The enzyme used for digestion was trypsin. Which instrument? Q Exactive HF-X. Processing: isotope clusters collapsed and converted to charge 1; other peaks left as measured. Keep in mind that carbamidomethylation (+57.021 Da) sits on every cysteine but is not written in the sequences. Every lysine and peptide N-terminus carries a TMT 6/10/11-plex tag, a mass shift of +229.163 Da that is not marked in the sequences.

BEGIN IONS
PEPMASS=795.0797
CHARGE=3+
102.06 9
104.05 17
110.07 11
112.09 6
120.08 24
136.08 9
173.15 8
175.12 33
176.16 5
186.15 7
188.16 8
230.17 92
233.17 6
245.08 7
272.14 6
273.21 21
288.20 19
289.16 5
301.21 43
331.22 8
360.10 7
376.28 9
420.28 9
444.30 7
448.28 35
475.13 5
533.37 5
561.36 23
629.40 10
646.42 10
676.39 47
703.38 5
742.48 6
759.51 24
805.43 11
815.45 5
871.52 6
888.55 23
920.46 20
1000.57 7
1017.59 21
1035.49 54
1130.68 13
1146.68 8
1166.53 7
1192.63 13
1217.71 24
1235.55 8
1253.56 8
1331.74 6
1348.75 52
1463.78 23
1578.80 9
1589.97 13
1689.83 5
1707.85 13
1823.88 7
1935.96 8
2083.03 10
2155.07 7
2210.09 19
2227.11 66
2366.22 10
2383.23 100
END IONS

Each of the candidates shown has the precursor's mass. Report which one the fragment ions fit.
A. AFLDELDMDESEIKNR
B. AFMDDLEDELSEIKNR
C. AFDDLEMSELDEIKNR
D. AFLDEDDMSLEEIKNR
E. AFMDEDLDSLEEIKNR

D fits best.

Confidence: 0.99
Peak labels: p+ at 2383.23, whole tag at 230.17, b(7)+ at 1035.49, y(9)+ at 1348.75, b(4)+ at 676.39, b(1)+ at 301.21, b(2)+ at 448.28, y(1)+ at 175.12, y(8)+ at 1217.71, F immonium at 120.08, y(4)+ at 759.51, y(5)+ at 888.55, b(3)+ at 561.36, y(10)+ at 1463.78, a(1)+ at 273.21, y(6)+ at 1017.59, b(6)+ at 920.46, M immonium at 104.05, y(7)+ at 1130.68, y(12)+ at 1707.85, b(5)+ at 805.43, y(3)+ at 646.42, y(3)-NH3+ at 629.40, y(15)+ at 2083.03, a(2)+ at 420.28, E immonium at 102.06, y(11)+ at 1578.80, b(9)-H2O+ at 1235.55, y(14)+ at 1935.96, b(9)+ at 1253.56, int DE at 245.08, b(8)+ at 1166.53, int DED at 360.10, y(6)-NH3+ at 1000.57, R-NH3 immonium at 112.09, y(5)-NH3+ at 871.52, y(4)-NH3+ at 742.48, y(2)-NH3+ at 272.14, y(12)-H2O+ at 1689.83, y(2)+ at 289.16, a(3)+ at 533.37, int DEDD at 475.13